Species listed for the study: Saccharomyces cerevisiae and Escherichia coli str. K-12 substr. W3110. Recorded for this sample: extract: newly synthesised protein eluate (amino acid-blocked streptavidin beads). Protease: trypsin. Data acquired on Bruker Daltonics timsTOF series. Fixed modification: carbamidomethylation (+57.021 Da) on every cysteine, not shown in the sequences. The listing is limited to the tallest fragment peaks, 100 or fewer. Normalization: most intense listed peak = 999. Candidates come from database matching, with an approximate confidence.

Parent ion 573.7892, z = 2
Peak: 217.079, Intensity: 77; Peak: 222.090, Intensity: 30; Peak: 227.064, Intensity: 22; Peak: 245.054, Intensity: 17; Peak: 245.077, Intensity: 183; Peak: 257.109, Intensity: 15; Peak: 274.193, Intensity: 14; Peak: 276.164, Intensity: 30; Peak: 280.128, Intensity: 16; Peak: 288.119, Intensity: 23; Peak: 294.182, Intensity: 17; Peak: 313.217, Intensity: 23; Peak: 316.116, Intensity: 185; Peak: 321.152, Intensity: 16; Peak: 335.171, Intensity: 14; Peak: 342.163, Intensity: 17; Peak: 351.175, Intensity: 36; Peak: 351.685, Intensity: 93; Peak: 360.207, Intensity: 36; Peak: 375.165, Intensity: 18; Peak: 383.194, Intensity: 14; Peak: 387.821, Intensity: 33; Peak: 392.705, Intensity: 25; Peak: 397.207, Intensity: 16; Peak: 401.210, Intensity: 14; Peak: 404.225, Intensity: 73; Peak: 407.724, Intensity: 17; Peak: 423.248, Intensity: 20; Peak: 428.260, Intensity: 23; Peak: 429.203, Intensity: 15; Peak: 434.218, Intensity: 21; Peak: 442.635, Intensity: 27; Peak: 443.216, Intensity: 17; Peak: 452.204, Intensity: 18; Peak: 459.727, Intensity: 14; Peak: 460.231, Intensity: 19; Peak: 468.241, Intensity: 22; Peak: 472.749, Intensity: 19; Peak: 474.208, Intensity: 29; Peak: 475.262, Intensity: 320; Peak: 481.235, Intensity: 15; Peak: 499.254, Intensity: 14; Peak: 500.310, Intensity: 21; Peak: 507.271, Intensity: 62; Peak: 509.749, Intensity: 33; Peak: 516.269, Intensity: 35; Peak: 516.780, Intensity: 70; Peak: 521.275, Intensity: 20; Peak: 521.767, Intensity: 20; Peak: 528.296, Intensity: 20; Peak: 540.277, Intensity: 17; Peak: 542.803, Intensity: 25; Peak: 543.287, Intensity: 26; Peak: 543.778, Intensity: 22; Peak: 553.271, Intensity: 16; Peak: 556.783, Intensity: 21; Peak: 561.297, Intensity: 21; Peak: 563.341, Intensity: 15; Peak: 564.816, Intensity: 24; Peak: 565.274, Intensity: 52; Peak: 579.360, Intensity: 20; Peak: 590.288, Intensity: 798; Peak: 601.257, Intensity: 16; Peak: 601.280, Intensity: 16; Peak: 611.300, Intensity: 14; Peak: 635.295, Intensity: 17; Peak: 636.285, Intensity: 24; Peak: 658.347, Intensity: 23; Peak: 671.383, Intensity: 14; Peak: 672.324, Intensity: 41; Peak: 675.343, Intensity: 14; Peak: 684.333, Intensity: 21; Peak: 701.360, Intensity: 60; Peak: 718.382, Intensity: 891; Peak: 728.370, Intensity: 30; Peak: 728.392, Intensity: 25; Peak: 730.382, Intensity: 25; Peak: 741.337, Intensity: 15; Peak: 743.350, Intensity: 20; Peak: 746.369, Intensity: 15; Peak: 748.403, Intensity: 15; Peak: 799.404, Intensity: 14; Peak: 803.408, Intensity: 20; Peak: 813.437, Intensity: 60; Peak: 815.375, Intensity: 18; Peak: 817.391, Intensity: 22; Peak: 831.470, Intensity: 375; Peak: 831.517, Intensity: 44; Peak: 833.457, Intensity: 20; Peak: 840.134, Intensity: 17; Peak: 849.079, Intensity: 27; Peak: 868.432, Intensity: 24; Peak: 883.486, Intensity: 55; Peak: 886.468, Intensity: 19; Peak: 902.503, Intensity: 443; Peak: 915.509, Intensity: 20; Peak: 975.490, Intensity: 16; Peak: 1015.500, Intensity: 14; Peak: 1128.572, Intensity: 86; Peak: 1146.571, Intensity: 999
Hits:
1. DEALKDAQTR: 99%
Modifications: none
Calculated mass: 1145.5677 Da
Precursor error: -3.3 ppm
Intensity explained: 72%
Bonds covered: 8 of 9
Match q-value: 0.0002
From protein: Maltose/maltodextrin-binding periplasmic protein (malE, P0AEY0)
Species: Escherichia coli
Neutral mass: 1145.564 Da
Peptide ends: one end was not made by the enzyme
Ions assigned: 217.079 = a2+; 227.064 = b2-H2O+; 245.077 = b2+; 276.164 = y2+; 288.119 = a3+; 316.116 = b3+; 404.225 = y3+; 407.724 = y7-NH3++; 429.203 = b4+; 475.262 = y4+; 507.271 = y9-H2O++; 516.269 = y9++; 540.277 = b5-NH3+; 565.274 = p-NH3++; 590.288 = y5+; 672.324 = b6+; 701.360 = y6-NH3+; 718.382 = y6+; 743.350 = b7+; 831.470 = y7+; 902.503 = y8+; 1146.571 = p+